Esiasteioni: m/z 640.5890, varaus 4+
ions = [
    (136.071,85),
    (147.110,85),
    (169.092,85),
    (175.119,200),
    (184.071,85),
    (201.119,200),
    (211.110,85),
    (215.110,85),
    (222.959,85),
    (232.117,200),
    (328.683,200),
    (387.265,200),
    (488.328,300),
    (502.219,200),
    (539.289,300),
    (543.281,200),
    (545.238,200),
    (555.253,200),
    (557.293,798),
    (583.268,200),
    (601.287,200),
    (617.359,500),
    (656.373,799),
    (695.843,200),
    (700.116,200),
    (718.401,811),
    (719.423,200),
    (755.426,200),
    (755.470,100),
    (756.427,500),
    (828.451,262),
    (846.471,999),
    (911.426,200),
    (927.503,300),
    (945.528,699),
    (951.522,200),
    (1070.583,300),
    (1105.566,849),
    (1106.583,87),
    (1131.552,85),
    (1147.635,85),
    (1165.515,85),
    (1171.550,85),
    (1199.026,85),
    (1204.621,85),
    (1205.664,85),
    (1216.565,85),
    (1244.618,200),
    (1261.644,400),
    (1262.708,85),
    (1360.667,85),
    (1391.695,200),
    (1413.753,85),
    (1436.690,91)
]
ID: VTDGALVVVDTVEGVC(cam)VQTETVLR (99%)
Calculated monoisotopic mass: 2558.3262 Da
Mass error: +0.3 ppm
Matched intensity: 62%
Bond coverage: 15 of 23
Observed mass: 2558.327 Da
Explained peaks: 175.119 is y1; 387.265 is y3; 488.328 is y4; 539.289 is b6-18; 557.293 is b6; 617.359 is y5; 656.373 is b7; 695.843 is y12^2; 718.401 is y6; 755.426 is b8; 828.451 is y7-18; 846.471 is y7; 945.528 is y8; 951.522 is b10-18; 1070.583 is b11; 1105.566 is y9; 1204.621 is y10; 1244.618 is y11-17; 1261.644 is y11

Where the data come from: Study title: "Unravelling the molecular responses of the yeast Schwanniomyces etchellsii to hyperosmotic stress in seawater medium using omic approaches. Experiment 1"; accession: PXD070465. Sample conditions: organism: Schwanniomyces etchellsii; strain: CECT 11406; material: yeast cells. Protease for the digest: trypsin. The peptides were measured on TripleTOF 6600+.